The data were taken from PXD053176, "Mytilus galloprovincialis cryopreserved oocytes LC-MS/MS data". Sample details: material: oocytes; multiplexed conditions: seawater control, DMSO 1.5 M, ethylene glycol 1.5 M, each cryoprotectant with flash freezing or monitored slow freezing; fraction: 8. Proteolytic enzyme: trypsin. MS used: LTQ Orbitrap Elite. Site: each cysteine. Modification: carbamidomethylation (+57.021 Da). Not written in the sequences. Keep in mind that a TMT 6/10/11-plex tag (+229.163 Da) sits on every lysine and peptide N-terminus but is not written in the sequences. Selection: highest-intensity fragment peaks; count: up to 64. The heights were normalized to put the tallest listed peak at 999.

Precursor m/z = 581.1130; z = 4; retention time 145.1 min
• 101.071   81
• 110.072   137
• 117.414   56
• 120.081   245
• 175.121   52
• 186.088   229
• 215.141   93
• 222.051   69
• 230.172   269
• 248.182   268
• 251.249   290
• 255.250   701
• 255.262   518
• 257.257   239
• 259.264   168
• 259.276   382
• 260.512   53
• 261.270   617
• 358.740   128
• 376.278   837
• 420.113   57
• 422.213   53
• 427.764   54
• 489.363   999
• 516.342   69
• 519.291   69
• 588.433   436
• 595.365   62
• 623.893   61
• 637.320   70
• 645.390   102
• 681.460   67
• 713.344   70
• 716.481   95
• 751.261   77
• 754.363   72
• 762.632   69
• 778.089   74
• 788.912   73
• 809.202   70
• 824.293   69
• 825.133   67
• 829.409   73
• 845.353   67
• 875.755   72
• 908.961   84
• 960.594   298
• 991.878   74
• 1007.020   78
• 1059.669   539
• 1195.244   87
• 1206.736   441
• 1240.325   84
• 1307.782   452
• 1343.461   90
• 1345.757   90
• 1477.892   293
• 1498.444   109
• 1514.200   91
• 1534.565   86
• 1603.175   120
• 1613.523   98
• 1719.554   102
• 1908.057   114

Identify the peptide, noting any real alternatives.
- KEPFVFTLGAGQVIK (prob. 0.99)

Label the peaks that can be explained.
101.07 is imm Q | 120.08 is imm F | 186.09 is int GQ | 215.14 is int TL | 230.17 is intact tag | 358.74 is b2 2+ | 376.28 is y1 | 489.36 is y2 | 588.43 is y3 | 595.37 is b6-NH3 2+ | 645.39 is b7-H2O 2+ | 716.48 is b2 | 960.59 is b4 | 1059.67 is b5 | 1206.74 is b6 | 1307.78 is b7 | 1477.89 is b9